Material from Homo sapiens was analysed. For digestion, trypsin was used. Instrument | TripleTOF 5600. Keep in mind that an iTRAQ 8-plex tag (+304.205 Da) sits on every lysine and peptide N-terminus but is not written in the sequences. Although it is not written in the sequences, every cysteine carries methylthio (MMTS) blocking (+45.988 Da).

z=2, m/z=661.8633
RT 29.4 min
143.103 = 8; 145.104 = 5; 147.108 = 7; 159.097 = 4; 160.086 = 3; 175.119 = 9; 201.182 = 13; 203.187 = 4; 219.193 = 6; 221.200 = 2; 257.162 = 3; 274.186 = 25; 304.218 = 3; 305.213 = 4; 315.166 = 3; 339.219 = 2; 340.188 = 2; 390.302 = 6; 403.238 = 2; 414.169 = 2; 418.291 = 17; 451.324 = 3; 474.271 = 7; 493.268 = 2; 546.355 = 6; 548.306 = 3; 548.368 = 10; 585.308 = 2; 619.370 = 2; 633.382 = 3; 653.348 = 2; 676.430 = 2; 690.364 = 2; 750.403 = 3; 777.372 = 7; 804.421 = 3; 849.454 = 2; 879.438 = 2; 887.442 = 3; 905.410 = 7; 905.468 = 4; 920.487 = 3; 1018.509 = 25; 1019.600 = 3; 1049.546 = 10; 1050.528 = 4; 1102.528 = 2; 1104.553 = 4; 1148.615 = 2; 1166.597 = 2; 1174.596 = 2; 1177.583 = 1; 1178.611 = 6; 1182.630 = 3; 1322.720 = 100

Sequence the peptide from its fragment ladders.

The precursor is at m/z 661.8633, its charge is 2+, and its neutral mass is 1321.712 Da.

y-ion ladder, read starting at the C-terminus, from H2O plus a proton (19.018):
y1 175.119: +156.101 = R
y2 274.186: +99.067 = V
y4 474.271: +200.085 = a gap (could be A + E, in either order)
y 777.372: +303.101 = a gap that this step does not resolve
Step from the last y ion to MH+: 545.35 = a gap (could be L/I + Q, after taking off the terminal +304.21, in either order)

b ions read from the N-terminal end; the starting point is a proton (1.007):
b1 418.291: +417.284 = L/I with the terminal +304.21
b2 546.355: +128.064 = Q
b3 633.382: +87.027 = S
b5 849.454: +216.072 = a gap (could be D + T, or E + S, in either order)
b6 920.487: +71.033 = A
b7 1049.546: +129.059 = E
b8 1148.615: +99.069 = V
Spacing between the final b ion and MH+ minus water: 156.09 = R

From these steps alone: LQS<gap 216.072>AEVR. I and L are not distinguished.

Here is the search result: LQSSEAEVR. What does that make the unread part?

216.072 = SE (calculated 216.075)
Its calculated mass is 1321.714 Da, and the precursor gives 1321.712.

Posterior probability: 0.99
Fragment ions:
  175.12 y1
  257.16 y2-NH3
  274.19 y2
  305.21 cleaved tag
  390.30 a1
  418.29 b1
  474.27 y4
  546.36 b2
  585.31 y5-H2O
  633.38 b3
  653.35 p-NH3(2+)
  777.37 y7
  849.45 b5
  920.49 b6
  1049.55 b7
  1148.62 b8
  1322.72 p